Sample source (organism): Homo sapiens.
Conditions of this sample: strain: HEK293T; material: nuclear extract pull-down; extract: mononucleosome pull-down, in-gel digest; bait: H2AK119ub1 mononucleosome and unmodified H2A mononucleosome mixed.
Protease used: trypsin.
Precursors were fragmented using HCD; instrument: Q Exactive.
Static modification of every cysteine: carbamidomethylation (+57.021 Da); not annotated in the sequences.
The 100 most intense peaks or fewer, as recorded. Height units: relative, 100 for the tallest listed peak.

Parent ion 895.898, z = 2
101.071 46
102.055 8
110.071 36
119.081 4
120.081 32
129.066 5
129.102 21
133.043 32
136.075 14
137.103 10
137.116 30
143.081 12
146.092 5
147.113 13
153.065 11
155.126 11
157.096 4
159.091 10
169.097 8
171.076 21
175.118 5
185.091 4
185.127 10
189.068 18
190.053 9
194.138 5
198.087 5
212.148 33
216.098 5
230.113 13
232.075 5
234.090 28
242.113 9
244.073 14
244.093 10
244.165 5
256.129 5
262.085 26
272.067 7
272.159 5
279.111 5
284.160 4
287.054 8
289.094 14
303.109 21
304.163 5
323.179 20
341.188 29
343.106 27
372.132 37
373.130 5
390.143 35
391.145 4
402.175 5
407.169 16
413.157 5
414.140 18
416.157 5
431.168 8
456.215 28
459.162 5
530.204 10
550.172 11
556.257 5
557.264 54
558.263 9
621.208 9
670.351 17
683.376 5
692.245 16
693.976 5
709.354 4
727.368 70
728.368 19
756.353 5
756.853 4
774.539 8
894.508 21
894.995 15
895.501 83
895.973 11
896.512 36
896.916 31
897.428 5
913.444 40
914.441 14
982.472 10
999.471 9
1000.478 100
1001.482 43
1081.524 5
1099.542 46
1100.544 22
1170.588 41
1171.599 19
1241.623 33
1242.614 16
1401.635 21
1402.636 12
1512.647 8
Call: CTQCAAVSWGLTDEGK[Label:13C(6)15N(2)]
Confidence in the match: 0.99
Mods: a heavy SILAC label on K16
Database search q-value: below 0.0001
Identified fragments:
ion	m/z
y9	1000.478
y7	727.368
y5	557.264
Q immonium	101.071
y10	1099.542
y9 isotope	1001.482
y11	1170.588
y8	913.444
b3-18	372.132
b3	390.143
y2	212.148
y12	1241.623
a1	133.043
y1-18	137.116
y3	341.188
a2	234.090
y4	456.215
b2	262.085
y10 isotope	1100.544
internal CAA	303.109
y3-18	323.179
y11 isotope	1171.599
y7 isotope	728.368
y6	670.351
b6	692.245
b2-18	244.073
internal QC	289.094
y8 isotope	914.441
internal TQ	230.113
internal AA	143.081
b4	550.172
y1	155.126
y9-18	982.472
W immonium	159.091
y5 isotope	558.263
b5	621.208
internal QCAA	431.168
E immonium	102.055
internal CA	232.075
y14-18^2+	756.353
internal GLT	272.159
y2-18	194.138
y7-18	709.354
b3 isotope	391.145
y14-18^2+ isotope	756.853